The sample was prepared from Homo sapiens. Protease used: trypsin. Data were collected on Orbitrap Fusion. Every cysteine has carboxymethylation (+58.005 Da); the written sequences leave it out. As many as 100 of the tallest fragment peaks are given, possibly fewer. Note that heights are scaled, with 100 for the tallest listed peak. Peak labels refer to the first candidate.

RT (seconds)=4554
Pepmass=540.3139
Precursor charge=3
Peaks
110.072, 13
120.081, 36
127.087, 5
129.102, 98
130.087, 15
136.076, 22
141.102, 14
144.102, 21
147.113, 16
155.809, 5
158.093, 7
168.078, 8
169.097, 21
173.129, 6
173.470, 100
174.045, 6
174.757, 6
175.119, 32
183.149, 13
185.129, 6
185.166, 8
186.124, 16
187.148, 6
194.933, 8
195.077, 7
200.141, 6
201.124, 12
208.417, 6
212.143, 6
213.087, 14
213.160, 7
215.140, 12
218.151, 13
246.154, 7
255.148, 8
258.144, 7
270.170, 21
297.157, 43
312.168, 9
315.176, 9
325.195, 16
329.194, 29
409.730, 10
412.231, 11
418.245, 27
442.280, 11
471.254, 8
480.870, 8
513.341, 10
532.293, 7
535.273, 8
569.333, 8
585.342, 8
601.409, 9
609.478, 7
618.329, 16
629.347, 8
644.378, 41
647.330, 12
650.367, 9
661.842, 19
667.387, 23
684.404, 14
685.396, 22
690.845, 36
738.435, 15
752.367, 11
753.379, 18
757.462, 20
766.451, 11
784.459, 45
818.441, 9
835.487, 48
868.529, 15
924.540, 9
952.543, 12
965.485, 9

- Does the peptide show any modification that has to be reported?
  Affirmative: deamidation on N6.

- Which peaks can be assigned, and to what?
  y1 175.119; y3 329.194; y4 442.280; y5^2+ 270.170; y6 667.387; y7 738.435; y8 835.487; y8^2+ 418.245; b2 200.141; b5 513.341; b7 685.396; b8 784.459; b10 952.543; y1-NH3 158.093; y2-NH3 255.148; y3-NH3 312.168; y6-NH3 650.367; y8-NH3 818.441; y8-NH3^2+ 409.730; b3-H2O^2+ 141.102; b8-H2O 766.451; b11-NH3^2+ 532.293; PAQ internal 297.157

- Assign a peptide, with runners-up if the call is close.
  AKVTLN(+0.98)GVPAQPLGPR - good

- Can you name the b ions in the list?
  b2, b5, b7, b8 and b10.

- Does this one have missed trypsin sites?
  Uncut after K2; total 1.

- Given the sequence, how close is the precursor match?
  Expected m/z 540.3140; deviation -0.2 ppm.

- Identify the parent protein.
  Intercellular adhesion molecule 1 (ICAM1, P05362), residues 338 to 353.